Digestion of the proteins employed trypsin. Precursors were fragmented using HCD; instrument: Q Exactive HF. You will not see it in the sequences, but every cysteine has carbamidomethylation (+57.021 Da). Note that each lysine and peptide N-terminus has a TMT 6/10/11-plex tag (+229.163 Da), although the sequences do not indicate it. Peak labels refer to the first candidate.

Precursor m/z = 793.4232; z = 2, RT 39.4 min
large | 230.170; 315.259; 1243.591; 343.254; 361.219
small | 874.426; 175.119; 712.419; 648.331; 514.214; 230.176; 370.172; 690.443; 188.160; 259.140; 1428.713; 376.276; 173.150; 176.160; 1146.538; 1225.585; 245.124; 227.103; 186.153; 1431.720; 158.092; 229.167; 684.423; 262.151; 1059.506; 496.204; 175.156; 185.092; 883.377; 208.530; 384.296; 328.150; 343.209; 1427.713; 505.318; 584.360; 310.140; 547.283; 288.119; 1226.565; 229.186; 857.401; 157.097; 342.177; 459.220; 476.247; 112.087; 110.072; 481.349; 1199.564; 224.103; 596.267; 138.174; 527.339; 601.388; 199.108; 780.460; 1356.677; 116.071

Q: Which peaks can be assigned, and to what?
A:
112.087: Imm-R-NH3
157.097: int(PS-CO)
158.092: y1-NH3
175.119: y1
185.092: int(PS)
199.108: int(PE-CO)
227.103: int(PE)
230.170: tag ion
245.124: y2-NH3
262.151: y2
288.119: int(TAD)
310.140: int(PET-H2O)
315.259: a1
328.150: int(PET)
343.209: y3-H2O
343.254: b1
361.219: y3
370.172: int(PSGQ)
459.220: y4-NH3
476.247: y4
514.214: int(PETAD)
527.339: b3
547.283: y5
584.360: b4
596.267: int(PSGQPE)
648.331: y6
684.423: a5
712.419: b5
857.401: y8-NH3
874.426: y8
1059.506: y10
1146.538: y11
1225.585: y12-H2O
1226.565: y12-NH3
1243.591: y12

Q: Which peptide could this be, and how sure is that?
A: IPSGQPETADVSR
Conf.: 99%

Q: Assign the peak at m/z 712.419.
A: m/z 712.419 is identified as b5, representing the first 5 residues (IPSGQ), charge 1+.

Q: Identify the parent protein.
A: Exopolyphosphatase PRUNE1 (PRUNE1, Q86TP1), residues 368 to 380.

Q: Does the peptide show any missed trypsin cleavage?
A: No, none.

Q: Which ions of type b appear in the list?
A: b1, b3, b4 and b5.